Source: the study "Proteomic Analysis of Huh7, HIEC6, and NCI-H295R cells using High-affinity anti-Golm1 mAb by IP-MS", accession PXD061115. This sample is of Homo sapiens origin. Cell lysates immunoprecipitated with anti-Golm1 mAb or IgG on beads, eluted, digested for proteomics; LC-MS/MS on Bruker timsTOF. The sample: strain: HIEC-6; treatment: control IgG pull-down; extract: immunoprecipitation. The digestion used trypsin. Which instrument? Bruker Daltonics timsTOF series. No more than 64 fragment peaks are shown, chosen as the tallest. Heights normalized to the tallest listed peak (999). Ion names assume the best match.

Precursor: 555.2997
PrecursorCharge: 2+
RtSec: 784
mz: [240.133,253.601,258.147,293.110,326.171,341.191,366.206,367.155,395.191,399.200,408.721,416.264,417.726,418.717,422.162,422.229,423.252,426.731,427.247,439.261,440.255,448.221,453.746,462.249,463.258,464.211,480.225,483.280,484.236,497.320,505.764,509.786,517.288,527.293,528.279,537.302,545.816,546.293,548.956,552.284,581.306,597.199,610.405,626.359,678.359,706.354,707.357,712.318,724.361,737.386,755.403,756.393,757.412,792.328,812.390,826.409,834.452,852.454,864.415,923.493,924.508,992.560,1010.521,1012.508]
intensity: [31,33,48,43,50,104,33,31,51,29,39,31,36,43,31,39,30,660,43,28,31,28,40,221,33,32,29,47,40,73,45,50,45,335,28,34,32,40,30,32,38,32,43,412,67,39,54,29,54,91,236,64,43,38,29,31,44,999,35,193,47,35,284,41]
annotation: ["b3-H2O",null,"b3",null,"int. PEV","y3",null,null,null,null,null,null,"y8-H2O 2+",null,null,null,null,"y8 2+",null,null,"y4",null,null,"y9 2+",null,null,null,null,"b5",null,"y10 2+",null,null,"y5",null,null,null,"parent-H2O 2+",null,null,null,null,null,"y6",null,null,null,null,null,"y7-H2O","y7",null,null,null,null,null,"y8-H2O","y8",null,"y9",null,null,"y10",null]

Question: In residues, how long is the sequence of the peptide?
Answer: Number of residues: 11.

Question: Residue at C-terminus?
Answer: K, that is, lysine.

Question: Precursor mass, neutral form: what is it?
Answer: With 1.00728 as the proton mass, (m/z − 1.00728) × 2 = 1108.585 Da.

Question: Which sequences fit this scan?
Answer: VSAPEVSVGHK
Estimated confidence: 0.99
Runners-up: n/a

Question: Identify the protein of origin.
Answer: Neuroblast differentiation-associated protein AHNAK (AHNAK, Q09666), residues 331 to 341.

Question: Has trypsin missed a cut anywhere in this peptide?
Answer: Count: 0.

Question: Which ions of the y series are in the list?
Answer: y3, y4, y5, y6, y7, y8, y9 and y10.